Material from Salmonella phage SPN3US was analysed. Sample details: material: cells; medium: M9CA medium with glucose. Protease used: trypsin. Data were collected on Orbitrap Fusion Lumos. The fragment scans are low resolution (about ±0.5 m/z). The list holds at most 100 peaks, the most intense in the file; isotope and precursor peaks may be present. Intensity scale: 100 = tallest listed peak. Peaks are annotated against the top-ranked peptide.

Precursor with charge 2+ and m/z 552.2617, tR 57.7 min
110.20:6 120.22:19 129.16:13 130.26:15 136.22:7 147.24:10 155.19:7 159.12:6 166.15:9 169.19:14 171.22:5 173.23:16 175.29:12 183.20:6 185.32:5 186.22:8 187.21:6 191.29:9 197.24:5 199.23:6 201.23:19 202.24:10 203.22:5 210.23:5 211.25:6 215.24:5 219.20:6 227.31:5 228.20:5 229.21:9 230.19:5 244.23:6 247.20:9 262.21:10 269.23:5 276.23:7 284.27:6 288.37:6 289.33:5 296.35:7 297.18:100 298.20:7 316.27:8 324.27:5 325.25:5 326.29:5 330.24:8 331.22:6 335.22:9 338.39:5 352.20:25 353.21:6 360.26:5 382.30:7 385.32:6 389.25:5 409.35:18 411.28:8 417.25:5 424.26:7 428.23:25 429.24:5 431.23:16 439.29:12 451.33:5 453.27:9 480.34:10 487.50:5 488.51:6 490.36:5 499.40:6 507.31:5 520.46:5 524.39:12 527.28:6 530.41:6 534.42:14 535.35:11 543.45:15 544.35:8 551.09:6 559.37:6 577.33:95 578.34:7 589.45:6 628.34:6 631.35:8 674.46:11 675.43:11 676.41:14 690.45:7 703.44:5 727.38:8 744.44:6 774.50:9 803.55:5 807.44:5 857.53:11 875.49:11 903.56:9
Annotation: 120.22 F immonium, 129.16 y1-18, 147.24 y1, 169.19 b2, 244.23 y2-18, 262.21 y2, 269.23 a3, 297.18 b3, 409.35 y3, 411.28 b4-17, 428.23 b4, 429.24 b4 13C, 480.34 y4, 527.28 b5, 543.45 precursor-18(2+), 559.37 y5-18, 577.33 y5, 578.34 y5 13C, 676.41 y6, 807.44 y7
Candidate: [-17.0265]-QGQMVPAFDK
Chance of being right: 99%
Molecular formula: C49H74N12O15S; Mass error: -2.6 ppm; Intensity explained: 39%; Backbone bonds with an ion: 8 of 9; Precursor neutral mass: 1102.509 Da; Residues the ladder does not order: Q1-G2